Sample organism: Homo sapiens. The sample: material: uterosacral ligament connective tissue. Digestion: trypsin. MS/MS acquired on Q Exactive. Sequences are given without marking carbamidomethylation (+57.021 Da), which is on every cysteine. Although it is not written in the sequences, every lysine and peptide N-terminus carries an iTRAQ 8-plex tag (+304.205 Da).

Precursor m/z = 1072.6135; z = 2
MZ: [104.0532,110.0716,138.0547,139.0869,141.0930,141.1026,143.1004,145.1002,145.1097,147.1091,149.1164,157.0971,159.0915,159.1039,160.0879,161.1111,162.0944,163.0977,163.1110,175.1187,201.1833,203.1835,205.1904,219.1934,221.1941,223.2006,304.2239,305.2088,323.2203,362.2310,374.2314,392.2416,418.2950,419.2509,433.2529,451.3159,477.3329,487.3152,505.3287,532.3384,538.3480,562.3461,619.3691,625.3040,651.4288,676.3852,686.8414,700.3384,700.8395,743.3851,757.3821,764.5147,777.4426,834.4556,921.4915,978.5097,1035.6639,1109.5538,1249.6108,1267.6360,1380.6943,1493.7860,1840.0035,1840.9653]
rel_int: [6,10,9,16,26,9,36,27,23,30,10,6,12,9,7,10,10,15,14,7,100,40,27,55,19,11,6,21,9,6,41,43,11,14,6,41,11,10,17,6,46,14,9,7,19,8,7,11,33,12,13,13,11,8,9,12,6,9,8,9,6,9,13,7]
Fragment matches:
451.3159 y1
538.3480 y2
651.4288 y3
764.5147 y4
1035.6639 y7
392.2416 b1
505.3287 b2
562.3461 b3
619.3691 b4
676.3852 b5
777.4426 b6
834.4556 b7
921.4915 b8
978.5097 b9
1109.5538 b10
1267.6360 b12
1380.6943 b13
1493.7860 b14
487.3152 b2-H2O
1249.6108 b12-H2O
477.3329 a2
104.0532 immonium M
305.2088 tag ion
Top candidate: SLGGGTGSGMGTLLISK [low, 50%]; else SLGGGTGSGMGTLLLSK [low, 50%]